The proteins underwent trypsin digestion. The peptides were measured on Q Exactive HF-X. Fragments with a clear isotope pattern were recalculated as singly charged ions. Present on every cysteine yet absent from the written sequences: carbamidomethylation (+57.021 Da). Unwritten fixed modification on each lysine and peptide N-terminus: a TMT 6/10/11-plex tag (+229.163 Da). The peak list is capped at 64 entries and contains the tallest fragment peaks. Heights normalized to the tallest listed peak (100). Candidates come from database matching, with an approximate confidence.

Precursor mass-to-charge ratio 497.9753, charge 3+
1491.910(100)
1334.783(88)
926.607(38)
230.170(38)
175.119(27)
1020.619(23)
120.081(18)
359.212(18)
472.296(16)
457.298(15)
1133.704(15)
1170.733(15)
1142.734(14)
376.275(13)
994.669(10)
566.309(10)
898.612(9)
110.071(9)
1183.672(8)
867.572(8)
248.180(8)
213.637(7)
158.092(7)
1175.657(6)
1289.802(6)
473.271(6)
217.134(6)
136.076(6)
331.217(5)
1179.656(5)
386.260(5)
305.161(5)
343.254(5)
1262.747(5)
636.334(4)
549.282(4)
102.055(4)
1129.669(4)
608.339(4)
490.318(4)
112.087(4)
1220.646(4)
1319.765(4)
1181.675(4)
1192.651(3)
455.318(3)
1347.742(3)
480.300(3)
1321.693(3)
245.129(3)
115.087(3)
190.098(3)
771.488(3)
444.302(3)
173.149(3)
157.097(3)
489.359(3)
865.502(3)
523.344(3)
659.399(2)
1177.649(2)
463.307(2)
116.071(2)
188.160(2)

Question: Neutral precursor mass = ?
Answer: Mass (neutral) 1490.904 Da, computed as (m/z − 1.00728) × 3.

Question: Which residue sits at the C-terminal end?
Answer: R = arginine.

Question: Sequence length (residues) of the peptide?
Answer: The peptide has 8 residues.

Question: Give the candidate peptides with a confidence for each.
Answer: {"ELPKPFFR": "95%"}

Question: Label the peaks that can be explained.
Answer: imm E at 102.055 | imm R-NH3 at 112.087 | imm F at 120.081 | y(1)-NH3 at 158.092 | y(1) at 175.119 | tag ion at 230.170 | y(2)-NH3 at 305.161 | a(1) at 331.217 | b(1) at 359.212 | a(2) at 444.302 | b(2) at 472.296 | y(4)-NH3 at 549.282 | y(4) at 566.309 | b(7)^2 at 659.399 | a(4) at 898.612 | b(4) at 926.607 | y(6) at 1020.619 | y(7) at 1133.704 | a(6) at 1142.734 | b(6) at 1170.733 | p at 1491.910